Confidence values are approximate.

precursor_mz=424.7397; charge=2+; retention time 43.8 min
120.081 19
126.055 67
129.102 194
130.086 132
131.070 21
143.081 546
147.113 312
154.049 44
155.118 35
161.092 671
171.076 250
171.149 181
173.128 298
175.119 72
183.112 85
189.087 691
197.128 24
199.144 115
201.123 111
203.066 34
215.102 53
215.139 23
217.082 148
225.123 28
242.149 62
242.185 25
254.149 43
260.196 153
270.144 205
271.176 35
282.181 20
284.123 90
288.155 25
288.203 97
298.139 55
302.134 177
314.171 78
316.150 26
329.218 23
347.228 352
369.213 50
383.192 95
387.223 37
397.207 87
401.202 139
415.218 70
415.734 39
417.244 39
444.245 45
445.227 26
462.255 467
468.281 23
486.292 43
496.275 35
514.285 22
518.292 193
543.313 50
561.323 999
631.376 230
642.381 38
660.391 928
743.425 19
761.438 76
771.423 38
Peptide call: STVVDSLK
Estimated confidence: confident
Theoretical neutral mass: 847.4651 Da | Precursor error: -0.3 ppm | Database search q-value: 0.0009
Fragment matches:
| m/z | ion |
|---|---|
| 129.10 | y1-H2O |
| 130.09 | y1-NH3 |
| 147.11 | y1 |
| 161.09 | a2 |
| 171.08 | b2-H2O |
| 171.15 | int. VV-CO |
| 173.13 | int. TV-CO |
| 183.11 | int. TV-H2O |
| 189.09 | b2 |
| 199.14 | int. VV |
| 201.12 | int. TV |
| 203.07 | int. DS |
| 215.10 | int. VD |
| 242.19 | y2-H2O |
| 260.20 | y2 |
| 270.14 | b3-H2O |
| 284.12 | int. VDS-H2O |
| 288.16 | b3 |
| 298.14 | int. DSL-H2O |
| 302.13 | int. VDS |
| 314.17 | int. VVD |
| 316.15 | int. DSL |
| 329.22 | y3-H2O |
| 347.23 | y3 |
| 369.21 | b4-H2O |
| 387.22 | b4 |
| 401.20 | int. VVDS |
| 415.22 | int. TVVD |
| 415.73 | parent-H2O^2 |
| 444.25 | y4-H2O |
| 445.23 | y4-NH3 |
| 462.26 | y4 |
| 543.31 | y5-H2O |
| 561.32 | y5 |
| 642.38 | y6-H2O |
| 660.39 | y6 |
| 743.43 | y7-H2O |
| 761.44 | y7 |

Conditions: This sample is of Marchantia polymorpha origin. Protease: trypsin. Spectra from Orbitrap Exploris 480, fragmentation method HCD.